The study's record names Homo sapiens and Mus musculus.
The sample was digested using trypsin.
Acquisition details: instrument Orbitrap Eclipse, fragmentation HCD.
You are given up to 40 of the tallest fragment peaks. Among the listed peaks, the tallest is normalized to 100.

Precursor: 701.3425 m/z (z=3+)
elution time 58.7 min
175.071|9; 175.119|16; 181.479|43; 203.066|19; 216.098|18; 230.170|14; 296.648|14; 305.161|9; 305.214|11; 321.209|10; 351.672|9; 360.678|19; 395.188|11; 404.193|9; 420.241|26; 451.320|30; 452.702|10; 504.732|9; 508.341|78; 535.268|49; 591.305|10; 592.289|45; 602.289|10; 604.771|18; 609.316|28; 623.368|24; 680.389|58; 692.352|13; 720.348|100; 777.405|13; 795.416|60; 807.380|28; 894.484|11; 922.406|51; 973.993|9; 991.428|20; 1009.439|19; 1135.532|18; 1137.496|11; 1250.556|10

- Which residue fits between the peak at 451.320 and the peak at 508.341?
  For a gap of 57.021, the match is glycine (G), with residue mass 57.021.

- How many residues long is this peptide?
  Peptide length = 15 residues.

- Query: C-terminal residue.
  Lysine, K.

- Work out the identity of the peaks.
  451.320 -> y(1) +K[TMTpro], 508.341 -> y(2) +G, 623.368 -> y(3) +D, 680.389 -> y(4) +G, 795.416 -> y(5) +D, 894.484 -> y(6) +V, 420.241 -> b(1) +[TMTpro]-D, 535.268 -> b(2) +D, 592.289 -> b(3) +G, 720.348 -> b(4) +Q, 807.380 -> b(5) +S, 922.406 -> b(6) +D, 1009.439 -> b(7) +S, 1137.496 -> b(8) +Q, 777.405 -> y(5)-H2O, 991.428 -> b(7)-H2O, 692.352 -> a(4), 175.071 -> SD-CO internal, 203.066 -> SD internal, 216.098 -> QS internal, 305.214 -> whole tag

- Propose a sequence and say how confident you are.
  [TMTpro]-DDGQSDSQAVDGDGK[TMTpro], almost certain

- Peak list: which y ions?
  y1, y2, y3, y4, y5 and y6.

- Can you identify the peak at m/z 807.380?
  Assignment for m/z 807.380: b(5), i.e. the first 5 residues (DDGQS), charge 1+.

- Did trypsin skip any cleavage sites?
  Zero missed sites.

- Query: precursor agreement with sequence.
  The deviation from the calculated m/z of 701.3425 is 0.0 ppm.